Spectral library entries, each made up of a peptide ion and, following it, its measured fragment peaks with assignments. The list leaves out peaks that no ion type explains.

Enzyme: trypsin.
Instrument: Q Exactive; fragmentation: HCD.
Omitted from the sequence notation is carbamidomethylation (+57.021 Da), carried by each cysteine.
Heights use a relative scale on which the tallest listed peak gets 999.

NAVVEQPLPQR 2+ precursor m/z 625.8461
(101.07 421) "imm(Q)"
(158.09 405) "a(2)"
(186.09 686) "b(2)"
(257.16 129) "a(3)"
(268.13 141) "b(3)-NH3"
(285.16 999) "b(3)"
(383.20 171) "y(3)-NH3"
(384.22 150) "b(4)"
(400.23 292) "y(3)"
(610.37 812) "y(5)"
(738.43 353) "y(6)"
(867.47 566) "y(7)"
(966.54 693) "y(8)"
(1065.61 176) "y(9)"
Match confidence: 0.99